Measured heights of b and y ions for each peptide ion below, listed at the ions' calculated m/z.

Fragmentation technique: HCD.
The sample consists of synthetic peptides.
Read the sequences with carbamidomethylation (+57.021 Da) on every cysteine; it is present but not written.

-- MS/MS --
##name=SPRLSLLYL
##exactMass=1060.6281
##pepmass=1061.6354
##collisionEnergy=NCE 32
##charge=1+
185.092 <16> b2
295.165 <22> y2
341.193 <92> b3
454.277 <26> b4
541.309 <31> b5
654.393 <38> b6
767.477 <60> b7
877.551 <75> y7
930.541 <100> b8
974.603 <28> y8

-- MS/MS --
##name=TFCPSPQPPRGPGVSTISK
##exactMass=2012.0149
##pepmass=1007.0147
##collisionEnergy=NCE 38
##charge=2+
147.113 <14> y1
234.145 <73> y2
249.123 <48> b2
347.229 <12> y3
409.154 <32> b3
535.309 <10> y5
598.343 <18> y12++
710.899 <16> y14++
1098.627 <12> y11
1195.679 <100> y12
1420.791 <49> y14
1604.875 <17> y16

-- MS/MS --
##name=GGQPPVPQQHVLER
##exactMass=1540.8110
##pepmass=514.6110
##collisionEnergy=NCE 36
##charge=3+
115.050 <18> b2
175.119 <30> y1
243.109 <4> b3
304.162 <21> y2
417.246 <13> y3
503.775 <100> y8++
516.314 <13> y4
553.309 <10> y9++
601.836 <10> y10++
650.362 <49> y11++
653.373 <19> y5
781.432 <19> y6
909.490 <9> y7
1006.543 <78> y8
1105.611 <5> y9
1202.664 <10> y10

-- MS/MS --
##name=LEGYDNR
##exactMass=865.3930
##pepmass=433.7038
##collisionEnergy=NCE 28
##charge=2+
175.119 <8> y1
243.134 <24> b2
289.162 <17> y2
404.189 <8> y3
567.252 <7> y4
624.274 <100> y5
753.316 <36> y6

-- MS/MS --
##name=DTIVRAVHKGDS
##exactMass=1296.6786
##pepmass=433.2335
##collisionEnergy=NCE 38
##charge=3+
106.050 <27> y1
217.082 <50> b2
221.077 <9> y2
272.130 <11> y5++
278.098 <1> y3
293.171 <2> b5++
321.664 <1> y6++
330.166 <2> b3
406.193 <100> y4
429.234 <1> b4
435.233 <16> y8++
446.754 <1> b8++
484.767 <99> y9++
510.801 <3> b9++
541.309 <63> y10++
543.252 <34> y5
585.336 <7> b5
591.833 <5> y11++
596.825 <1> b11++
642.321 <3> y6
656.373 <6> b6
713.358 <6> y7
755.441 <3> b7
869.459 <4> y8
892.500 <3> b8
968.527 <3> y9

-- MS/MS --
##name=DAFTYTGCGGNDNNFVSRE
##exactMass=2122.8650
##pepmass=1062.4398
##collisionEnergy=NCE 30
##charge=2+
148.060 <4> y1
187.071 <17> b2
304.162 <21> y2
334.140 <52> b3
391.194 <100> y3
435.187 <54> b4
490.262 <55> y4
576.257 <4> y10++
598.251 <10> b5
637.330 <28> y5
684.784 <4> y12++
699.298 <11> b6
713.294 <6> y13++
751.373 <18> y6
756.320 <6> b7
763.818 <11> y14++
845.350 <11> y15++
865.416 <39> y7
980.443 <20> y8
1094.486 <15> y9
1151.508 <24> y10
1208.529 <59> y11
1368.560 <17> y12
1425.581 <41> y13
1526.629 <20> y14

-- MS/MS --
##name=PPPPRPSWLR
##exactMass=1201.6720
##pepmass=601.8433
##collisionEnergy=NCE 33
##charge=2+
175.119 <50> y1
195.113 <13> b2
456.264 <5> y7++
504.791 <62> y8++
553.317 <100> y9++
658.367 <12> y5
911.521 <3> y7
915.484 <4> b8
1008.574 <18> y8
1028.568 <16> b9
1105.626 <3> y9

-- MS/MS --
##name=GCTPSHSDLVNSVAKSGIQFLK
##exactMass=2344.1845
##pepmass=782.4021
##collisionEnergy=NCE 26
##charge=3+
147.113 <26> y1
204.136 <5> y3++
218.059 <12> b2
260.197 <11> y2
319.107 <8> b3
407.265 <11> y3
460.782 <6> y8++
496.300 <11> y9++
584.756 <7> b11++
589.351 <6> y11++
628.272 <13> b12++
640.251 <6> b6
646.372 <10> y12++
705.429 <13> y6
792.461 <30> y7
853.478 <23> y16++
905.941 <5> b18++
920.556 <20> y8
922.007 <8> y17++
955.394 <9> b9
965.523 <12> y18++
969.971 <11> b19++
991.594 <35> y9
1014.050 <100> y19++
1043.505 <20> b20++
1054.462 <11> b10
1064.573 <24> y20++
1100.047 <15> b21++
1177.694 <6> y11
1255.537 <9> b12
1291.737 <6> y12
1354.606 <10> b13
1425.643 <9> b14

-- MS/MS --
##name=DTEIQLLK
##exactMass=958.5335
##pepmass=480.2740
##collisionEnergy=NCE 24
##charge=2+
147.113 <20> y1
217.082 <36> b2
260.197 <12> y2
307.715 <1> y5++
346.124 <16> b3
372.237 <1> y6++
373.281 <15> y3
422.761 <8> y7++
459.209 <5> b4
501.340 <28> y4
587.267 <2> b5
614.424 <59> y5
700.351 <5> b6
743.466 <100> y6
813.435 <1> b7
844.514 <1> y7